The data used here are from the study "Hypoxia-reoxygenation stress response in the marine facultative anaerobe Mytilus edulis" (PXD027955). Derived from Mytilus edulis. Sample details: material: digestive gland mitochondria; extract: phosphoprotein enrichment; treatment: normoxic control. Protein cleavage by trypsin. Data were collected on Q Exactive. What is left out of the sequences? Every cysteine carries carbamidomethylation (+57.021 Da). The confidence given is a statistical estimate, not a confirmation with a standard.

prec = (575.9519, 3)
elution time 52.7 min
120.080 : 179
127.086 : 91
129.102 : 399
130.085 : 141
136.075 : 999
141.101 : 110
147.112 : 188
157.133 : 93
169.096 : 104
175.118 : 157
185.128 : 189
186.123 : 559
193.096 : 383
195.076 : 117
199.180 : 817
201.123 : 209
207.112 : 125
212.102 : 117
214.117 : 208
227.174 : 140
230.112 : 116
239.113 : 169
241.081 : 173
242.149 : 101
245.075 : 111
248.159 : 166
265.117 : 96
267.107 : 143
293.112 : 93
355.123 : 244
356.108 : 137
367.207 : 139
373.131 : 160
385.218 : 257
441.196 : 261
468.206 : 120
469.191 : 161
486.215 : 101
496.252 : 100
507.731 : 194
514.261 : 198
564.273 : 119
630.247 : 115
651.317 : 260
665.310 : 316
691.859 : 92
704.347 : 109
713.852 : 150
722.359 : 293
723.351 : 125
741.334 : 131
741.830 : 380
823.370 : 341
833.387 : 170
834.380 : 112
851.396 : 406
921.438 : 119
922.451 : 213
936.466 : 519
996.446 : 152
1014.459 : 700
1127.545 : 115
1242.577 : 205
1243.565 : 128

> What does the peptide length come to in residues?
Peptide length = 14 residues.

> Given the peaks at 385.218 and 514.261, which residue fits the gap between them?
They sit 129.043 apart, and that matches glutamate (E) (residue mass 129.043).

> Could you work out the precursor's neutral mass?
1724.834 Da, i.e. (m/z − 1.00728) × 3.

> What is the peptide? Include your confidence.
1. LIQEDIYEAHEHTK	firm, 99%

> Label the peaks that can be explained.
y(1) +K at 147.112, y(2) +T at 248.159, y(3) +H at 385.218, y(4) +E at 514.261, y(5) +H at 651.317, y(6) +A at 722.359, y(7) +E at 851.396, y(8) +Y at 1014.459, y(8)(2+) at 507.731, y(9) +I at 1127.545, y(9)(2+) at 564.273, y(10) +D at 1242.577, b(2) +LI at 227.174, y(1)-H2O at 129.102, y(1)-NH3 at 130.085, y(3)-H2O at 367.207, y(4)-H2O at 496.252, y(6)-H2O at 704.347, y(7)-H2O at 833.387, y(7)-NH3 at 834.380, y(8)-H2O at 996.446, y(12)-H2O(2+) at 741.334, y(12)-NH3(2+) at 741.830, a(2) at 199.180, int. HT at 239.113, int. IQ at 242.149, int. ED at 245.075, int. YE-CO at 265.117, int. HE at 267.107, int. YE at 293.112, int. QED-H2O at 355.123, int. QED at 373.131, int. IQED at 486.215, imm(Y) at 136.075

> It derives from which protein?
Tyrosine-protein kinase (MEDL_53516, A0A8S3U615), residues 382 to 395.

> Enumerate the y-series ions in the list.
y1, y2, y3, y4, y5, y6, y7, y8, y9 and y10.

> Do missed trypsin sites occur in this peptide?
Zero.